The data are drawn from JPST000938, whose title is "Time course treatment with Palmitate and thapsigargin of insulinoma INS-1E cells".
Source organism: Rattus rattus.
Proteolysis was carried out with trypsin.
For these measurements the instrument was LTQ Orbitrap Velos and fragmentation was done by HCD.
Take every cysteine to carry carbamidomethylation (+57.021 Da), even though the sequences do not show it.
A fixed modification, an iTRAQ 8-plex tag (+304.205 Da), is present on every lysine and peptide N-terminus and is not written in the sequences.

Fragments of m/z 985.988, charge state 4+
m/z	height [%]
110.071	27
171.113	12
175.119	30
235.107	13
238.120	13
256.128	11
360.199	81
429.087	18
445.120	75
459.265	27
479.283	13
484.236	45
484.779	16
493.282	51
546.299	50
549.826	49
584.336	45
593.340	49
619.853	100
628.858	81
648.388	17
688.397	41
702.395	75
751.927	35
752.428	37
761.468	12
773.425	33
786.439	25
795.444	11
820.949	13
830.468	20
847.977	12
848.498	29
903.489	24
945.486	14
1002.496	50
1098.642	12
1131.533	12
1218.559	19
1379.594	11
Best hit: TLELSHLSAFVSSQPTGLDFQCSEGGDNLSVGQR
Confidence in the match: 0.99
Mods: only the fixed ones
Explained intensity: 80%
Backbone bonds with an ion: 19 of 33
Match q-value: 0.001
Source protein: ATP-binding cassette sub-family C member 3 (Abcc3, O88563)
Position in protein: 1393-1426
Observed mass: 3939.923 Da
Residues whose order the peaks leave open: T1-E3, S13-C22, G26-D27, N28-L29, G32-Q33
Labelled peaks:
m/z 110.071: imm. H
m/z 171.113: int. GL
m/z 175.119: y(1)
m/z 238.120: int. PTG-H2O
m/z 256.128: int. PTG
m/z 360.199: y(3)
m/z 459.265: y(4)
m/z 484.236: int. PTGLD
m/z 493.282: b(6)(2+)
m/z 546.299: y(5)
m/z 549.826: b(7)(2+)
m/z 584.336: b(8)-H2O(2+)
m/z 593.340: b(8)(2+)
m/z 619.853: b(9)-H2O(2+)
m/z 628.858: b(9)(2+)
m/z 648.388: b(3)
m/z 702.395: b(10)(2+)
m/z 751.927: b(11)(2+)
m/z 752.428: b(11)(2+) 13C
m/z 761.468: b(4)
m/z 773.425: y(7)
m/z 786.439: b(12)-H2O(2+)
m/z 795.444: b(12)(2+)
m/z 848.498: b(5)
m/z 945.486: y(9)
m/z 1002.496: y(10)
m/z 1098.642: b(7)
m/z 1131.533: y(11)
m/z 1218.559: y(12)